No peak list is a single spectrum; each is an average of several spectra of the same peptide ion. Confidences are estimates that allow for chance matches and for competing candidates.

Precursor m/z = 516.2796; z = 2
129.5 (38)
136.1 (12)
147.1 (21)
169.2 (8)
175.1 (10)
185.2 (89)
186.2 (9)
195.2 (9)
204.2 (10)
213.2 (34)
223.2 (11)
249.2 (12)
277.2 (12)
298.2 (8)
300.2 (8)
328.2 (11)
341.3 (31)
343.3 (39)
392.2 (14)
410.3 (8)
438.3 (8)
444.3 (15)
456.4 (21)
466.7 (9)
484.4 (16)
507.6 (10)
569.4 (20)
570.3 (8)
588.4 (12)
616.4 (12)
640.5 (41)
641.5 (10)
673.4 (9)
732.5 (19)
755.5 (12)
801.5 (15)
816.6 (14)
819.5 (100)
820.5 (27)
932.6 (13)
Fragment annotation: 136.1 (immonium Y), 147.1 (y1), 185.2 (a2), 195.2 (b2-H2O), 204.2 (y2), 213.2 (b2), 300.2 (b3), 341.3 (y3), 410.3 (y7^2+), 438.3 (y4-H2O), 456.4 (y4), 507.6 (p-H2O^2+), 569.4 (y5), 570.3 (y5 M+1), 673.4 (b6-H2O), 732.5 (y6), 801.5 (y7-H2O), 819.5 (y7), 820.5 (y7 M+1), 932.6 (y8)
Peptide call: VLSYIDHGK
Probability correct: 99%
PTMs: none | Cleavages seen: 8 of 8 | Order not shown by the fragments: none

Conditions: Sample source (organism): Zea mays. Fragmented using HCD. The fragment scans are low resolution (about ±0.5 m/z).